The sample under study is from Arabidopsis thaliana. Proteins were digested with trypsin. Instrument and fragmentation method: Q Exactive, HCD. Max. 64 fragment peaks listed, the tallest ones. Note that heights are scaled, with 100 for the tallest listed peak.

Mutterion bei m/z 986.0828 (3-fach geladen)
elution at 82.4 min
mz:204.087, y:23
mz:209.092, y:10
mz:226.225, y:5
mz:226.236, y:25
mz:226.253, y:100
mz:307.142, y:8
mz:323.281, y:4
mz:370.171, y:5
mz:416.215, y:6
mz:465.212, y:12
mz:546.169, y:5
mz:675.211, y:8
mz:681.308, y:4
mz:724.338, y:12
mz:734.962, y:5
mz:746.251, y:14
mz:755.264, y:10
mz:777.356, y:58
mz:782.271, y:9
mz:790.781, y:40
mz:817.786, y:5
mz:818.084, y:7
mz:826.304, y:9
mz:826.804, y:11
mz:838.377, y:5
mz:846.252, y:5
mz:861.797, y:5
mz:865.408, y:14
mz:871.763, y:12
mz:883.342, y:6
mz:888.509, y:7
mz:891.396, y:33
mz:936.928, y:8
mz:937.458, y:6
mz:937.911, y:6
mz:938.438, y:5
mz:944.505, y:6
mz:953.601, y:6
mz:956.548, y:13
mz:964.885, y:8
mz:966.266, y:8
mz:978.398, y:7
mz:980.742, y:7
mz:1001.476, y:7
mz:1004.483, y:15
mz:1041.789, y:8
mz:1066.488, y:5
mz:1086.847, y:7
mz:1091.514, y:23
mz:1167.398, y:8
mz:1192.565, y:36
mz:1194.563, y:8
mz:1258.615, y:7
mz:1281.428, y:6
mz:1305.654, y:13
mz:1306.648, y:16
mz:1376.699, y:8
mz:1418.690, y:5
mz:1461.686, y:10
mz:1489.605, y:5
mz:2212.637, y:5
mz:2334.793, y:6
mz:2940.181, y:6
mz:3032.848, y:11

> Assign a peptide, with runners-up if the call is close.
N(+0.98)GEEDEAC(+57.02)NFNNNAALTSLNPSQGTC(+57.02)K
Estimated probability: 0.90

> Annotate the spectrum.
y2 (307.142); int PSQG (370.171); int TSLN (416.215); y4 (465.212); b5 (546.169); b6 (675.211); b7 (746.251); y7 (777.356); y8 (891.396); y9 (1004.483); y10 (1091.514); b10 (1167.398); y11 (1192.565); b11 (1281.428); y12 (1305.654); y12 M+1 (1306.648); y13 (1376.699)

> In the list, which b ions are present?
b5, b6, b7, b10 and b11.

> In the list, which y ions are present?
y2, y4, y7, y8, y9, y10, y11, y12 and y13.

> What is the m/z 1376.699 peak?
The peak at m/z 1376.699 comes from y13, that is, the last 13 residues (ALTSLNPSQGTCK), charge 1+.